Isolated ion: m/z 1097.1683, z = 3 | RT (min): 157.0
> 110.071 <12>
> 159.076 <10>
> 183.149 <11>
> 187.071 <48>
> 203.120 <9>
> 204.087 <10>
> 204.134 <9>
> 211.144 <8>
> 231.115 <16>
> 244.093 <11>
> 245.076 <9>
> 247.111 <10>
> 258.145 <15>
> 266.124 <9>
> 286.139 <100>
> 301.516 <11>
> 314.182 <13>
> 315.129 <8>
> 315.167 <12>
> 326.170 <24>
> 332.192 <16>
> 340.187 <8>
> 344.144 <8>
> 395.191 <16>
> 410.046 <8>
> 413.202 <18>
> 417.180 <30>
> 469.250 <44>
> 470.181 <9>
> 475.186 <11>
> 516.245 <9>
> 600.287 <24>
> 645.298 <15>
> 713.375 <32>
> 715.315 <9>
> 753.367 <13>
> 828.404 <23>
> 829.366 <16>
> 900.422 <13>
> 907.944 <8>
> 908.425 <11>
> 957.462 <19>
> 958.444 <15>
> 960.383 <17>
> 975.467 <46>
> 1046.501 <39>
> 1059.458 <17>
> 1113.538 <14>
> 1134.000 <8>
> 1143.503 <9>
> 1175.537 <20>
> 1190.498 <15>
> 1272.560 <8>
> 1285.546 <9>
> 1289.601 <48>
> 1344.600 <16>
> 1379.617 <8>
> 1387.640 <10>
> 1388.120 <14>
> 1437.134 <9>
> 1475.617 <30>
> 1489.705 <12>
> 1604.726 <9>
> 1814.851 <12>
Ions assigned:
  110.071 immonium H
  159.076 a2
  183.149 internal PL-CO
  187.071 b2
  203.120 internal VM-CO
  204.134 y2
  211.144 internal PL
  231.115 internal VM
  244.093 internal NE
  245.076 internal DE
  258.145 a3
  266.124 internal HQ
  286.139 b3
  314.182 y3-H2O
  315.129 internal NEA
  315.167 y3-NH3
  332.192 y3
  344.144 internal VDE
  417.180 b4
  469.250 y4
  475.186 internal MVDE
  516.245 b5
  600.287 y5
  645.298 y11^2+
  713.375 y6
  828.404 y7
  957.462 y8-H2O
  958.444 y8-NH3
  975.467 y8
  1046.501 y9
  1134.000 y20-NH3^2+
  1175.537 y10
  1272.560 y11-NH3
  1289.601 y11
  1344.600 b12
  1387.640 y24^2+
Matches:
* GEVMVDEFVSHNM[Oxidation]PLGEINEAFDLMHQGK | 0.75
* GEVMVDEFVSHNMP[Oxidation]LGEINEAFDLMHQGK | 0.25
These differ only in where the modification sits.
Source protein: S-(hydroxymethyl)glutathione dehydrogenase (DPMN_032745, A0A9D4M778)
Observed mass: 3288.483 Da

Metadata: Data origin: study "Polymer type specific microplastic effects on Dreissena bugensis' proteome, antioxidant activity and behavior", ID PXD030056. The sample was sourced from Dreissena rostriformis bugensis. Digestion: trypsin. The peptides were measured on Q Exactive HF-X.